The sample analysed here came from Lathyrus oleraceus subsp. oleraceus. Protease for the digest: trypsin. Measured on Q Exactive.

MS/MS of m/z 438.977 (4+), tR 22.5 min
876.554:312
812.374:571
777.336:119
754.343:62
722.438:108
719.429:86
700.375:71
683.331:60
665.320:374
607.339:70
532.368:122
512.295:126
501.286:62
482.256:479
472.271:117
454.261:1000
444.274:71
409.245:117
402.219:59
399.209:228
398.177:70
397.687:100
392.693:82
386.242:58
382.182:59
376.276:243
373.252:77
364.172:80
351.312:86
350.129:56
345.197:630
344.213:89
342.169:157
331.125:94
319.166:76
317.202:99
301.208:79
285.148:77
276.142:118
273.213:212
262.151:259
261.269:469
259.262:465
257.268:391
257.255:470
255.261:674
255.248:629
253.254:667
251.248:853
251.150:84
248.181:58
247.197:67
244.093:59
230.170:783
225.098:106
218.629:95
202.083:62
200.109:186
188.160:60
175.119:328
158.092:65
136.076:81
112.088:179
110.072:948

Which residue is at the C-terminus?
R, arginine.

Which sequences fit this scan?
(tmt)-DHSNELQSTLHSR 99%

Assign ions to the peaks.
110.072,Imm-H
112.088,Imm-R-NH3
158.092,y1-NH3
175.119,y1
200.109,y3^2
202.083,SN internal
225.098,HS internal
230.170,cleaved tag
244.093,NE internal
251.150,LH internal
262.151,y2
276.142,b3-H2O^2
285.148,b3^2
317.202,a1
331.125,SNE internal
342.169,b4^2
345.197,b1
382.182,y3-NH3
397.687,b5-H2O^2
398.177,b5-NH3^2
399.209,y3
454.261,a2
482.256,b2
512.295,y4
665.320,b4-H2O
683.331,b4
700.375,y6
812.374,b5

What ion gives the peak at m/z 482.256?
m/z 482.256 is b2: the first 2 residues (DH), charge 1+.

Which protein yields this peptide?
CBS domain-containing protein (KIW84_058323, A0A9D4X4N2, Pisum sativum), residues 205 to 217.

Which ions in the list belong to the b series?
b1, b2, b3, b4 and b5.

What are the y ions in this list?
y1, y2, y3, y4 and y6.